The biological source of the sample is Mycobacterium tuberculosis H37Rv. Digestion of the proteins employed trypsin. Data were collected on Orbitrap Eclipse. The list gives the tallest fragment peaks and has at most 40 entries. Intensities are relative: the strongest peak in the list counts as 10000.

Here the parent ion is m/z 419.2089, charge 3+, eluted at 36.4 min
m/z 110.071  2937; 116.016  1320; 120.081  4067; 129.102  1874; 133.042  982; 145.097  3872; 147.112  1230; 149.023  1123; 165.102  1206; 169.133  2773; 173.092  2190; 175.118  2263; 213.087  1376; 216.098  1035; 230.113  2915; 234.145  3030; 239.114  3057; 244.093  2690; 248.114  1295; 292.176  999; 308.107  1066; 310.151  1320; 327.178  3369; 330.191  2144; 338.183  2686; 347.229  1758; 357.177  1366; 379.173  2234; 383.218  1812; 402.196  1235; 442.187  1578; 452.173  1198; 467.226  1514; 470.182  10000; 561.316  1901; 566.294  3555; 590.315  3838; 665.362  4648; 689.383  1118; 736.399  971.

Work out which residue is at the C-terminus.
Lysine, i.e. K.

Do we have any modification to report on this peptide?
Affirmative: carbamidomethylation on C4.

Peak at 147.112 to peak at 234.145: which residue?
The observed gap, 87.033, agrees with the residue mass of serine (S), 87.032.

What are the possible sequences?
HTAC(cam)PVNELSK 0.99

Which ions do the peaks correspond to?
110.07: imm(H), 129.10: y1-H2O+, 133.04: imm(C(cam)), 147.11: y1+, 234.15: y2+, 239.11: b2+, 310.15: b3+, 347.23: y3+, 357.18: internal NEL, 442.19: a4+, 452.17: b4-H2O+, 470.18: b4+, 590.32: y5+, 689.38: y6+
Looks chimeric with: TAVVEYR [z=2] - 173.09: b2+, 175.12: y1+, 338.18: y2+, 467.23: y3+, 566.29: y4+, 665.36: y5+, 736.40: y6+